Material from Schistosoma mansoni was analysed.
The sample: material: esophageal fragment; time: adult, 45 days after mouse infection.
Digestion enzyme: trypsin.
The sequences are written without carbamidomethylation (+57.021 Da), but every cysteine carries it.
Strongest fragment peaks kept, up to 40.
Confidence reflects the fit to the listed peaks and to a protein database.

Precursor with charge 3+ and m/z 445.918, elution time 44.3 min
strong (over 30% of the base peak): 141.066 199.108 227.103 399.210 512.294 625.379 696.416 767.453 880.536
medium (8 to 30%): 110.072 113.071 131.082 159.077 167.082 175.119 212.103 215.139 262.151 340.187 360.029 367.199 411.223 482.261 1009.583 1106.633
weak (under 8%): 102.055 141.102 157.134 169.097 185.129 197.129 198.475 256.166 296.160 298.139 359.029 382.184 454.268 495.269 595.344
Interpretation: GTAPEIAAIIHSR, probability 0.99
Modifications: none; Elemental formula: C58H98N18O18
Matched peaks: 767.453: y7 | 227.103: internal PE | 880.536: y8 | 696.416: y6 | 512.294: y4 | 399.210: y3 | 141.066: b2-H2O | 625.379: y5 | 199.108: internal PE-CO | 1009.583: y9 | 212.103: b3-H2O | 482.261: internal PEIAA | 340.187: internal PEI | 262.151: y2 | 131.082: a2 | 159.077: b2 | 1106.633: y10 | 175.119: y1 | 110.072: immonium H | 411.223: internal APEI | 298.139: internal APE | 595.344: internal PEIAAI | 256.166: internal IAA | 141.102: internal AP-CO | 382.184: y3-NH3 | 185.129: internal IA | 169.097: internal AP | 495.269: y4-NH3 | 157.134: internal IA-CO | 102.055: immonium E